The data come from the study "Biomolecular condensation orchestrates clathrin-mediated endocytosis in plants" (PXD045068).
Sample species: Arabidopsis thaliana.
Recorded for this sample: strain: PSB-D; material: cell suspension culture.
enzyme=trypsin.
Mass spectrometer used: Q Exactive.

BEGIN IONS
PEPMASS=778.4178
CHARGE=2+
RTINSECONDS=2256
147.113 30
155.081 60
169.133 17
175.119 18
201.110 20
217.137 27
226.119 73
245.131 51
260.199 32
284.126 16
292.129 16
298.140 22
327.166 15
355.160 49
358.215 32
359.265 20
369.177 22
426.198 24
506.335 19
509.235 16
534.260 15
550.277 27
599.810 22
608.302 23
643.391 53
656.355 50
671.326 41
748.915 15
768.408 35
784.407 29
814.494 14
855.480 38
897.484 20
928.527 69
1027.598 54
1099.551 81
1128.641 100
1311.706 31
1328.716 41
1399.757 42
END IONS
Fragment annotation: 175.119: y1+, 217.137: a2+, 245.131: b2+, 358.215: b3+, 534.260: y5+, 550.277: y10++, 599.810: y11++, 656.355: y12++, 671.326: y6+, 784.407: y7+, 897.484: y8+, 1099.551: y10+, 1311.706: y12+
Proposed sequence: LMLVSDILHNSSAR [0.85]; or LMLVSDIIHNSSAR [0.10]
Mass alone cannot separate the I and L versions.
Mods: none | Elemental formula: C66H114N20O21S | Calculated monoisotopic mass: 1554.8188 Da | Precursor mass error: +1.4 ppm | Intensity explained: 32% | Observed mass: 1554.821 Da | Residues whose order the peaks leave open: L1-M2, S5-D6, N10-A13
Probable second peptide in the scan: GPAEATVDAVHFVLK, charge 2, m/z 777.42; its peaks: 147.113: y1+, 155.081: b2+, 226.119: b3+, 260.199: y2+, 355.160: b4+, 359.265: y3+, 426.198: b5+, 506.335: y4+, 643.391: y5+, 928.527: y8+, 1027.598: y9+, 1128.641: y10+, 1328.716: y12+, 1399.757: y13+